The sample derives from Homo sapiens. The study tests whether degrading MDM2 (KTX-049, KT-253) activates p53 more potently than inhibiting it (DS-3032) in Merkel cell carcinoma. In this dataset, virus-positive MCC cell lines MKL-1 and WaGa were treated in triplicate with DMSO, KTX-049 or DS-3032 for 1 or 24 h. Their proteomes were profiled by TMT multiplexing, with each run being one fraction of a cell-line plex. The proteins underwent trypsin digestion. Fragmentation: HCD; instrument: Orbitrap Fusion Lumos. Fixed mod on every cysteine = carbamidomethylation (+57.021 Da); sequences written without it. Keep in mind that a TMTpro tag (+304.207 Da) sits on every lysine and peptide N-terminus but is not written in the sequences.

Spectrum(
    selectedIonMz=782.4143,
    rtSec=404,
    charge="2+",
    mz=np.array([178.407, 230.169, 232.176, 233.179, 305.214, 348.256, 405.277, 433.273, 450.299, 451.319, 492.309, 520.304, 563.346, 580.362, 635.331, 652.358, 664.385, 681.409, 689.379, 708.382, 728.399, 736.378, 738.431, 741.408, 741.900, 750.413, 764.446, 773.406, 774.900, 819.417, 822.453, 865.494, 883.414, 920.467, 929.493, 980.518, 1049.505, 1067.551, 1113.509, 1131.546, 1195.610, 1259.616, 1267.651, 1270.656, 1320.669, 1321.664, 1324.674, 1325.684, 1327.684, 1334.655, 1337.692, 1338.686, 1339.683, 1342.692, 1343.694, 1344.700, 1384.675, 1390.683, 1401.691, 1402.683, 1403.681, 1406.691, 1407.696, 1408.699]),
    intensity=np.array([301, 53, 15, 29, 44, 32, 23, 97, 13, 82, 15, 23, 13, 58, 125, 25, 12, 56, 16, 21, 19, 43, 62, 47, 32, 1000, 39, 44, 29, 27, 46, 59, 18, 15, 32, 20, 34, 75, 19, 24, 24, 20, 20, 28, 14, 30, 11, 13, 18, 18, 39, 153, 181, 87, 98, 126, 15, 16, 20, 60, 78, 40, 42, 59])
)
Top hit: QSDTM(ox)TEK (high)
Chemical formula: C52[13C]14H112N12[15N]4O24S
Monoisotopic mass: 1562.8107 Da
Mass error: +2.1 ppm
Share of listed intensity explained: 51%
Cleavages seen: 7 of 7
Protein's organism: Homo sapiens
Residues the ladder does not order: none
Fragment assignments:
451.319,y1+
580.362,y2+
681.409,y3+
929.493,y5+
1131.546,y7+
433.273,b1+
520.304,b2+
635.331,b3+
736.378,b4+
883.414,b5+
1113.509,b7+
664.385,y3-NH3+
764.446,y4-CH4SO+
865.494,y5-CH4SO+
980.518,y6-CH4SO+
1067.551,y7-CH4SO+
819.417,b5-CH4SO+
920.467,b6-CH4SO+
1049.505,b7-CH4SO+
405.277,a1+
492.309,a2+
708.382,a4+
750.413,p-CH4SO++
773.406,p-H2O++
305.214,cleaved tag